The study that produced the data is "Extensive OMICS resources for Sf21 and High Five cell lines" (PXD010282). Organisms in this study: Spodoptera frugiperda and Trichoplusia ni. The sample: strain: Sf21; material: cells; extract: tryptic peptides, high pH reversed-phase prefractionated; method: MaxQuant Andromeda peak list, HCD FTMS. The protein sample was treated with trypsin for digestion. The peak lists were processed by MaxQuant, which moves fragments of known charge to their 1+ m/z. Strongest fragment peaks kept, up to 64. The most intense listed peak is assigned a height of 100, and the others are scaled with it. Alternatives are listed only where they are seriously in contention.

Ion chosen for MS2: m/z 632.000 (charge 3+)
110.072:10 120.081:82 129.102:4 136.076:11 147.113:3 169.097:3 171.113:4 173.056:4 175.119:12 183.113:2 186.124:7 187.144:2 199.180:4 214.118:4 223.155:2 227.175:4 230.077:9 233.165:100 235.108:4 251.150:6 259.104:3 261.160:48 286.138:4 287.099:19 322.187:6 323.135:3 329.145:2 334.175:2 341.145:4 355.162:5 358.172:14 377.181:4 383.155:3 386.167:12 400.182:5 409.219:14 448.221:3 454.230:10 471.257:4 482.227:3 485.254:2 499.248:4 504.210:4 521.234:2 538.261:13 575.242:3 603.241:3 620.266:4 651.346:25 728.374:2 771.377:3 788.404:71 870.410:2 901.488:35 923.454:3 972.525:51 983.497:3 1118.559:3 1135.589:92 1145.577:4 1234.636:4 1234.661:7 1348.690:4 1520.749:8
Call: IFIGDNVYAIHLESFR (99%)
Mods: none | Formula: C89H132N22O24 | Matched intensity: 87% | Backbone bonds with an ion: 13 of 15 | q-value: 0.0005 | Precursor neutral mass: 1892.978 Da | Order not fixed by the main ion series: I1-F2, G4-D5
Annotated peaks:
- H immonium, 110.07
- F immonium, 120.08
- Y immonium, 136.08
- int(IG), 171.11
- int(GD), 173.06
- y1, 175.12
- int(NV-CO), 186.12
- int(NV), 214.12
- int(IH-CO), 223.16
- int(DN), 230.08
- a2, 233.17
- int(YA), 235.11
- int(IH), 251.15
- b2, 261.16
- int(IGD), 286.14
- int(GDN), 287.10
- y2, 322.19
- int(DNV), 329.15
- int(VYA), 334.18
- int(NVY), 377.18
- int(GDNV), 386.17
- int(IGDN), 400.18
- y3, 409.22
- int(NVYA), 448.22
- int(YAIH), 485.25
- y4-NH3, 521.23
- y4, 538.26
- y5, 651.35
- y6-NH3, 771.38
- y6, 788.40
- y7, 901.49
- y8, 972.53
- y9-NH3, 1118.56
- y9, 1135.59
- y10, 1234.66
- y11, 1348.69
- y13, 1520.75